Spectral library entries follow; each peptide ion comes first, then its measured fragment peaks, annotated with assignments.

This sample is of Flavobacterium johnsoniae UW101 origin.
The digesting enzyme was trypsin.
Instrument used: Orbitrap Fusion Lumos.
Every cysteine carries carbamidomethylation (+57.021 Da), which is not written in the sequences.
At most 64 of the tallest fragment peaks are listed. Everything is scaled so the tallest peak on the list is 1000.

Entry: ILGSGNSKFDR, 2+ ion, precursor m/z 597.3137
110.070 (12)  120.080 (34) [imm(F)]  129.101 (60)  130.085 (24)
145.060 (16) [GS internal]  147.112 (32)  171.112 (16) [LG internal]  175.118 (142) [y1]
199.179 (404) [a2]  227.174 (113) [b2]  284.116 (28)  284.195 (30) [b3]
290.144 (11) [y2]  294.179 (27)  295.084 (31)  312.111 (133)
365.217 (20)  383.694 (12) [y6(2+)]  412.205 (35) [y7(2+)]  425.194 (52)
437.211 (55) [y3]  446.715 (20) [y8-18(2+)]  447.207 (16) [y8-17(2+)]  455.720 (83) [y8(2+)]
457.708 (16)  466.713 (16)  475.225 (35) [y9-18(2+)]  478.743 (20)
484.230 (247) [y9(2+)]  510.741 (27)  531.768 (39) [y10-18(2+)]  540.772 (266) [y10(2+)]
553.353 (14)  565.305 (39) [y4]  565.765 (50)  588.782 (18)
589.287 (20)  623.296 (11)  641.847 (15)  652.336 (73) [y5]
701.271 (13)  706.335 (44)  766.378 (50) [y6]  770.334 (23)
793.343 (25)  806.372 (16) [y7-17]  819.418 (76)  823.399 (123) [y7]
830.312 (19)  837.348 (32)  868.455 (14)  883.417 (47)
893.410 (17) [y8-17]  901.349 (42)  906.411 (13)  907.409 (19)
910.431 (105) [y8]  932.417 (22)  949.441 (53) [y9-18]  950.427 (88) [y9-17]
967.451 (1000) [y9]  1019.497 (18)  1063.517 (15) [y10-17]  1080.534 (142) [y10]
Confidence: 0.99

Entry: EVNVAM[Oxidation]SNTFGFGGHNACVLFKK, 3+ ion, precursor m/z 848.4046
169.096 (102)  178.209 (66)  183.112 (648)  186.123 (508) [VN-28 internal]
201.122 (813) [a2]  202.081 (84) [SN internal]  211.107 (540) [b2-18]  214.117 (339) [VN internal]
216.096 (67) [NT internal]  219.079 (171) [AM[Oxidation] internal]  229.117 (256) [b2]  235.074 (74) [M[Oxidation]S internal]
242.113 (103)  249.122 (169) [TF internal]  257.195 (68) [y2-18]  268.128 (71)
275.206 (402) [y2]  276.169 (274) [FK internal]  280.128 (82)  285.118 (80) [SNT-18 internal]
285.155 (136) [NVA internal]  303.129 (99) [SNT internal]  325.149 (1000) [b3-18]  325.170 (69)
343.160 (563) [b3]  379.195 (115)  396.222 (219)  414.234 (102)
422.274 (290) [y3]  424.217 (217) [b4-18]  432.154 (68)  432.189 (85) [NVAM[Oxidation] internal]
495.254 (96) [b5-18]  535.357 (198) [y4]  615.819 (76) [y11(2+)]  696.284 (106)
717.864 (70) [y13(2+)]  718.365 (73) [y13(2+) isotope]  791.398 (99) [y14(2+)]  791.902 (127) [y14(2+) isotope]
794.455 (115) [y6]  801.306 (73)  809.368 (96)  818.492 (62)
842.423 (68)  865.489 (152) [y7]  900.373 (94)  942.457 (84) [y17(2+)]
942.958 (123) [y17(2+) isotope]  956.432 (120)  979.532 (221) [y8]  984.473 (99)
1013.455 (173)  1019.493 (102)  1047.437 (67)  1051.993 (86)
1116.591 (126) [y9]  1160.524 (173)  1173.612 (136) [y10]  1230.633 (371) [y11]
1377.695 (72) [y12]  1378.719 (60)  1434.721 (433) [y13]  1581.779 (188) [y14]
Confidence: 0.99

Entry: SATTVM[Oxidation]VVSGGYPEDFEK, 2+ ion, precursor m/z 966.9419
159.075 (92) [b2]  166.085 (53)  167.080 (27)  173.127 (28)
185.091 (108)  199.107 (27) [PE-28 internal]  213.122 (26)  219.115 (75) [VM[Oxidation]-28 internal]
227.101 (73) [PE internal]  240.133 (46)  242.112 (97) [b3-18]  247.110 (182) [VM[Oxidation] internal]
258.143 (56) [y2-18]  260.123 (45) [b3]  276.154 (53) [y2]  284.159 (65)
299.134 (32)  325.149 (287)  330.147 (40) [TVM[Oxidation]-18 internal]  337.149 (29)
342.128 (361) [PED internal]  343.159 (256) [b4-18]  346.178 (122) [VM[Oxidation]V internal]  348.157 (95) [TVM[Oxidation] internal]
361.170 (35) [b4]  365.144 (29) [SGGY internal]  392.143 (28) [EDF internal]  397.206 (41)
406.207 (34)  423.222 (196) [y3]  424.219 (126)  431.194 (29)
436.218 (32)  442.227 (122) [b5-18]  449.204 (51) [TTVM[Oxidation] internal]  460.238 (37) [b5]
461.201 (108)  464.212 (33)  489.195 (113) [PEDF internal]  525.263 (27)
530.261 (26)  538.248 (198) [y4]  547.250 (28)  571.251 (64)
589.262 (75) [b6-18]  590.245 (46)  607.272 (34) [b6]  618.237 (183) [PEDFE internal]
636.247 (42)  642.341 (31) [b7-64]  667.289 (39) [y5]  670.320 (30)
688.331 (44) [b7-18]  728.320 (38) [y13-18(2+)]  746.331 (119) [y6-18]  764.341 (1000) [y6]
927.403 (93) [y7]  984.423 (74) [y8]  1041.446 (185) [y9]  1128.476 (350) [y10]
1227.544 (233) [y11]  1326.610 (94) [y12]  1409.647 (107) [y13-64]  1473.642 (38) [y13]
Confidence: 0.99

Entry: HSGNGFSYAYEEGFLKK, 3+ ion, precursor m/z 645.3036
175.118 (573)  198.123 (183)  199.180 (394)  200.138 (325)
207.112 (239)  214.117 (184)  218.149 (160)  223.106 (195)
228.133 (216)  228.169 (265)  229.092 (250) [GNG internal]  242.185 (230)
246.180 (279)  261.154 (214)  265.117 (199)  275.207 (358) [y2]
283.143 (279)  284.121 (203)  301.186 (311)  335.139 (278) [b7-18(2+)]
344.143 (182) [b7(2+)]  358.134 (176)  359.263 (207)  388.291 (169) [y3]
422.206 (332)  442.699 (318)  453.182 (294) [b5]  461.694 (178)
475.768 (273)  491.221 (195)  507.266 (177) [y8(2+)]  510.263 (215)
523.284 (249)  531.312 (250)  558.314 (299)  592.376 (412) [y5]
594.320 (393)  600.250 (338) [b6]  613.843 (206)  637.317 (176)
669.271 (832) [b7-18]  673.364 (243)  687.281 (729) [b7]  697.887 (1000)
707.404 (397)  721.419 (460) [y6]  850.347 (631) [b8]  850.463 (578) [y7]
870.450 (251)  873.451 (190)  888.458 (494)  921.377 (295) [b9]
931.433 (479)  950.526 (221)  1013.525 (777) [y8]  1016.556 (466)
1042.518 (184)  1044.498 (216)  1063.574 (212)  1065.552 (173)
1084.559 (542) [y9]  1114.902 (169)  1571.566 (175)  1760.841 (181)
Confidence: 0.99

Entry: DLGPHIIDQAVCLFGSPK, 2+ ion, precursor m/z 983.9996
175.117 (342)  201.122 (186) [a2]  207.123 (164)  223.153 (161)
225.195 (163)  226.117 (723)  226.154 (191) [y2-18]  231.112 (208)
235.118 (472)  244.164 (1000) [y2]  246.154 (249)  249.123 (227)
253.189 (327)  259.106 (243)  274.119 (135)  277.116 (220)
292.139 (219) [GPH internal]  331.196 (182) [y3]  333.190 (135)  357.176 (293) [IDQ internal]
363.185 (293)  366.273 (137)  373.149 (321)  377.227 (187)
388.217 (320) [y4]  391.159 (808)  405.221 (188) [LGPH internal]  414.196 (169) [DQAV internal]
444.186 (207)  462.197 (554)  490.310 (180)  492.252 (323) [a5]
502.237 (202) [b5-18]  520.249 (864) [b5]  535.284 (252) [y5]  559.305 (588)
575.280 (222)  605.337 (730) [a6]  633.333 (676) [b6]  648.363 (131) [y6]
689.388 (266)  696.364 (203)  708.373 (332)  746.416 (214) [b7]
804.416 (292)  808.396 (241) [y7]  861.437 (278) [b8]  907.460 (154) [y8]
939.559 (132)  941.470 (154)  989.500 (255) [b9]  1021.536 (301)
1060.535 (421) [b10]  1159.601 (322) [b11]  1221.585 (234) [y11]  1228.621 (178)
1299.617 (224)  1318.681 (130)  1319.632 (193) [b12]  1334.663 (403) [y12]
1393.724 (235)  1432.700 (134)  1447.746 (197) [y13]  1630.772 (439)
Confidence: 0.99